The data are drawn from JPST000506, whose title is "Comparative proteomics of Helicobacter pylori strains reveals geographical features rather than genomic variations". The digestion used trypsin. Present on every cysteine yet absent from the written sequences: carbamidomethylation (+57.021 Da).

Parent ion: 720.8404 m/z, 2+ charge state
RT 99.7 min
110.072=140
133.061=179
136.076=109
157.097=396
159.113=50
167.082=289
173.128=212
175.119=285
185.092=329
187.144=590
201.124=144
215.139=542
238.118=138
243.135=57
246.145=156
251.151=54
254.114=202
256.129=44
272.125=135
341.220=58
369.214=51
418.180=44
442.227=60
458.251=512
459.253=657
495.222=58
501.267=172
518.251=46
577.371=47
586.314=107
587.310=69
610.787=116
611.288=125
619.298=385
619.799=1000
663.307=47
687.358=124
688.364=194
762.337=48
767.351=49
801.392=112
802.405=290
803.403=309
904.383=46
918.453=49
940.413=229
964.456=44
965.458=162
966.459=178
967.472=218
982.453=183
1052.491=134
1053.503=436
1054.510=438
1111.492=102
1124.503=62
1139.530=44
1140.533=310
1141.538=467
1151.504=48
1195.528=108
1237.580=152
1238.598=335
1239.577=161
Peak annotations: 133.061 y1 +N, 246.145 y2 +I, 501.267 y5 +PSA, 251.151 b2 +IH, 495.222 b4 +ED, 940.413 b8, 1124.503 b10 +PS, 110.072 immonium H
Match: IHEDWGTTPSAIN
Confidence: medium
Close rivals: none close